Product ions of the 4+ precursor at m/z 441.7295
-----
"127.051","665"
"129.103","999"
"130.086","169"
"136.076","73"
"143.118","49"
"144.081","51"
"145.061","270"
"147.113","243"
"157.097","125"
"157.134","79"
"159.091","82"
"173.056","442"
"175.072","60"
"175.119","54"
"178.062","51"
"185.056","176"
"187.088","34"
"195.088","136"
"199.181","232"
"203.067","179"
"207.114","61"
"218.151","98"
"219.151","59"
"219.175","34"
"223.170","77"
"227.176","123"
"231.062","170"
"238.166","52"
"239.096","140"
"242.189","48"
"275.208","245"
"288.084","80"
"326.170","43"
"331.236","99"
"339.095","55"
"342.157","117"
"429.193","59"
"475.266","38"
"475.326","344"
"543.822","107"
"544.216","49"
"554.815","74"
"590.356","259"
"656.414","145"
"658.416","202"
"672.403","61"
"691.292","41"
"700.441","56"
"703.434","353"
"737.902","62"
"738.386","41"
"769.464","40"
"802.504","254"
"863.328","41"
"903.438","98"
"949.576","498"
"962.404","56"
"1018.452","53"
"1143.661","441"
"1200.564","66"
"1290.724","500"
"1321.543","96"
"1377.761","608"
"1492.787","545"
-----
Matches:
  VGDDSFGHFVLDSLKK (near certain)
Modifications: none; Molecular formula: C80H122N20O25; Calculated mass: 1762.8890 Da; Error: -0.1 ppm; Explained intensity: 70%; Backbone bonds with an ion: 13 of 15; Observed mass: 1762.889 Da
Fragment assignments:
- a(2), 129.103
- y(1)-NH3, 130.086
- internal-GD-CO, 145.061
- y(1), 147.113
- b(2), 157.097
- internal-GD, 173.056
- internal-DS-CO, 175.072
- internal-DS-H2O, 185.056
- internal-GH, 195.088
- internal-DS, 203.067
- internal-DD, 231.062
- y(4)²⁺, 238.166
- internal-LK, 242.189
- y(2), 275.208
- internal-GDD, 288.084
- internal-FGH, 342.157
- internal-SFGH, 429.193
- y(4), 475.326
- y(9)²⁺, 543.822
- y(5), 590.356
- y(6), 703.434
- y(13)-NH3²⁺, 738.386
- y(7), 802.504
- y(8), 949.576
- b(9), 962.404
- y(10), 1143.661
- y(11), 1290.724
- y(12), 1377.761
- y(13), 1492.787

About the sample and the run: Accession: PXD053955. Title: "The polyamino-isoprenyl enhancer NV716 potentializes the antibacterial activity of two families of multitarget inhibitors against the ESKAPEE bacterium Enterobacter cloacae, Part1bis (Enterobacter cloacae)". Organism: Enterobacter cloacae. The peptides result from digestion with trypsin. The instrument used was Q Exactive Plus. The software merged each recognised isotope cluster into one peak at charge 1.